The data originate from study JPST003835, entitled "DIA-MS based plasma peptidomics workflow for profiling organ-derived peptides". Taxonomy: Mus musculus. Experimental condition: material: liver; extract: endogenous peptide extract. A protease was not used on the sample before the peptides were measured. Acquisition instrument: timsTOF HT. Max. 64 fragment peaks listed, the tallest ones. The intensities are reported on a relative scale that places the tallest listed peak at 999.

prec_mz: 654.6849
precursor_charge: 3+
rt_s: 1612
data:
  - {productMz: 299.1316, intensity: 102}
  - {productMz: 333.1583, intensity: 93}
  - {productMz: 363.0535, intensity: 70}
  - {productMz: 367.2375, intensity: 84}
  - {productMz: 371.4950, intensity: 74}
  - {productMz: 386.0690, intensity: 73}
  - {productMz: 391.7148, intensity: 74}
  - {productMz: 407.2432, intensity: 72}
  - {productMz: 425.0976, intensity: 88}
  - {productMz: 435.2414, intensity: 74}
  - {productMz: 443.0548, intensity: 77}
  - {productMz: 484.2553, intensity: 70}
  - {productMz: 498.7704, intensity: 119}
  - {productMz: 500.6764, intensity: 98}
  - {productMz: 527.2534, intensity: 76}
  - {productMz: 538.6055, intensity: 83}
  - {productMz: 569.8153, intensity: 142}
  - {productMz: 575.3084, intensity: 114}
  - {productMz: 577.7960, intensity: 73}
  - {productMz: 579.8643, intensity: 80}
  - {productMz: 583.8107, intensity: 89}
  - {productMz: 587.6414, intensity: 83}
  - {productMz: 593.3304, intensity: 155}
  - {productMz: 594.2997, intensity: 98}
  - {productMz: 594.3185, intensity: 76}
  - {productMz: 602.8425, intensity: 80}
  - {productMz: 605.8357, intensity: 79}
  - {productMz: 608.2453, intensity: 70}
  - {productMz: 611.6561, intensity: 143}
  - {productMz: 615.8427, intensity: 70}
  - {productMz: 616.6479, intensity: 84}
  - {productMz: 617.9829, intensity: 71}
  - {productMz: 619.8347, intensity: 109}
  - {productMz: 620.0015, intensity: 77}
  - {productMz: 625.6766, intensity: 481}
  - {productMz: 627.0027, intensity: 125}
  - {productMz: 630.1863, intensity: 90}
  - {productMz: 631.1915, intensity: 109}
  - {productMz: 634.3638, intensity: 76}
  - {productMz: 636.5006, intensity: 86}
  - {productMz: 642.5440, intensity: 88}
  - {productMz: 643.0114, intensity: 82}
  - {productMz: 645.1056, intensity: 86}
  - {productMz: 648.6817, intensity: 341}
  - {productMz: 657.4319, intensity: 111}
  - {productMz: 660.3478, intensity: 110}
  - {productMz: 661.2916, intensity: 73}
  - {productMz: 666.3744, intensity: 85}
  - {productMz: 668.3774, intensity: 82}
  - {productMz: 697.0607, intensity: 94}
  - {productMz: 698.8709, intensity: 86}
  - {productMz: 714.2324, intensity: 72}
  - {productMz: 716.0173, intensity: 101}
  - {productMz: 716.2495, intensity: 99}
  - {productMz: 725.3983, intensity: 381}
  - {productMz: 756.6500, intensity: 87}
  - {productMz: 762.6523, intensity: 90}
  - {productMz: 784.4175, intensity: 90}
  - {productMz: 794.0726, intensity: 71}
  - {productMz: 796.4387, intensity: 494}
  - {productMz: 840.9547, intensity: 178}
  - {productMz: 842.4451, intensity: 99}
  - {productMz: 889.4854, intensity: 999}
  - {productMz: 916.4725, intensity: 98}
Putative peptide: SPPLKEWQSLAGPHSSKL - high
Modified residues: none
Monoisotopic mass: 1961.0371 Da
Mass error: -2.1 ppm
Source protein: Peroxisomal bifunctional enzyme (Ehhadh, Q9DBM2)
Residues: 701-718
Species: Mus musculus
Neutral mass: 1961.033 Da
Order not shown by the fragments: K5-Q8, S9-L10, P13-L18
Fragment matches:
  668.38 y6
  725.40 y7
  796.44 y8
  498.77 y10^2
  784.42 y14^2
  840.95 y15^2
  889.49 y16^2
  593.33 y16^3
  625.68 y17^3
  583.81 b10^2
  634.36 b6-18
  575.31 b10-17^2
  648.68 precursor-18^3